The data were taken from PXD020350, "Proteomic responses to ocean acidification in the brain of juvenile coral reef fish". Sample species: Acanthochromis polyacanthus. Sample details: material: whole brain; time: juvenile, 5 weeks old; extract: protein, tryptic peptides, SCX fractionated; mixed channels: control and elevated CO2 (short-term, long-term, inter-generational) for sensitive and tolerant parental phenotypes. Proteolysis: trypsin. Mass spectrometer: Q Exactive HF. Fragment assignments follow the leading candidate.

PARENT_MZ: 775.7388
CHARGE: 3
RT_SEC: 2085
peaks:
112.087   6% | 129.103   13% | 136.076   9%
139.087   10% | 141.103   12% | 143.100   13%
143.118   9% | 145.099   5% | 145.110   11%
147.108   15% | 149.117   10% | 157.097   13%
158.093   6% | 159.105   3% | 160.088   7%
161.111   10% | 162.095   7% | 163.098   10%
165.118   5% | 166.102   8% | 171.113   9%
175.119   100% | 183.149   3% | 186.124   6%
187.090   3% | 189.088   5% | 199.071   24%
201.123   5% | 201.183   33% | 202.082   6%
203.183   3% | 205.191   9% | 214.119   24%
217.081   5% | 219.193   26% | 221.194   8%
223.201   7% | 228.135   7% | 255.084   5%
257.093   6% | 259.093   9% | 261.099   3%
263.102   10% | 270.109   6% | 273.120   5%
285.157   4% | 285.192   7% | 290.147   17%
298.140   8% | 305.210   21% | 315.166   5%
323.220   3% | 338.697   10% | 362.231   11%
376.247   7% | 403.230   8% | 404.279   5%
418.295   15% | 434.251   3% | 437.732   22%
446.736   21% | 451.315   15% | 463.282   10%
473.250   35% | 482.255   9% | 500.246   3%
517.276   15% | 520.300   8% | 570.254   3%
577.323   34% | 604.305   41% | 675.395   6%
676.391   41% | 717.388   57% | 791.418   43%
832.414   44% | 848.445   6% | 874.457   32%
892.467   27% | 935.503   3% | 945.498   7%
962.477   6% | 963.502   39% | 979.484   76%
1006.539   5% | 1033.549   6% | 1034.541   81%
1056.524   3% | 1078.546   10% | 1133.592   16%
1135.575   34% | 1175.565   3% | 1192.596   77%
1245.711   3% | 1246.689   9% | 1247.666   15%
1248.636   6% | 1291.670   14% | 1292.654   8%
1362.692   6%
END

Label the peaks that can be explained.
175.119 y1 +R
290.147 y2 +D
403.230 y3 +L
517.276 y4 +N
604.305 y5 +S
717.388 y6 +I
832.414 y7 +D
979.484 y8 +F
1078.546 y9 +V
1135.575 y10 +G
1192.596 y11 +G
1291.670 y12 +V
1362.692 y13 +A
362.231 b1 +[iTRAQ8plex]-G
463.282 b2 +T
520.300 b3 +G
577.323 b4 +G
676.391 b5 +V
791.418 b6 +D
892.467 b7 +T
963.502 b8 +A
1034.541 b9 +A
1247.666 b12 +VGG
158.093 y1-NH3
273.120 y2-NH3
500.246 y4-NH3
1175.565 y11-NH3
874.457 b7-H2O
945.498 b8-H2O
935.503 a8
1006.539 a9
129.103 int(GV-CO)
143.118 int(AV-CO)
157.097 int(GV)
171.113 int(AV)
189.088 int(DT-CO)
199.071 int(DT-H2O)
201.123 int(IS)
202.082 int(SN)
214.119 int(GGV)
217.081 int(DT)
228.135 int(NL)
263.102 int(FD)
285.157 int(AVGG)
315.166 int(ISN)
112.087 immonium R-NH3
305.210 tag ion

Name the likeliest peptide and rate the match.
[iTRAQ8plex]-GTGGVDTAAVGGVFDISNLDR [99%]

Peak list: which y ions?
y1, y2, y3, y4, y5, y6, y7, y8, y9, y10, y11, y12 and y13.